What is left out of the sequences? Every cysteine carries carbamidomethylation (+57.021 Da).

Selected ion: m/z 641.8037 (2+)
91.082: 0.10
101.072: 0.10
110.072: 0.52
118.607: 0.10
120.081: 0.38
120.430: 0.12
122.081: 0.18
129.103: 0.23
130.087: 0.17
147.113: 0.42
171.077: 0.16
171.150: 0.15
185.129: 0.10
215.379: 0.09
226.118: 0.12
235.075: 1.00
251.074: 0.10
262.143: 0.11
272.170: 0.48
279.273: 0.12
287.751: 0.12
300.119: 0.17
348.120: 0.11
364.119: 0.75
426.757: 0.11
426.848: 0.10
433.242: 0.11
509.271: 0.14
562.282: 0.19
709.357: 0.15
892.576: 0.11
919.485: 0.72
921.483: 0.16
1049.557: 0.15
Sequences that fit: {"M(ox)SEPLFEGQTK": "very strong"}
Mods: oxidation on M1; Precursor mass error: +1.4 ppm; Explained intensity: 58%; Organism: Helicobacter pylori; Observed mass: 1281.593 Da; Residues the ladder does not order: M1-S2, P4-L5, G8-T10
Ions assigned: b(2) = 235.075; b(3) = 364.119; y(8) = 919.485; y(1) = 147.113; immonium F = 120.081; y(1)-H2O = 129.103; y(5) = 562.282; y(1)-NH3 = 130.087; b(3)-CH4SO = 300.119; b(2)-CH4SO = 171.077; y(6) = 709.357; y(4) = 433.242; immonium Q = 101.072

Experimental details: The peptides result from digestion with trypsin.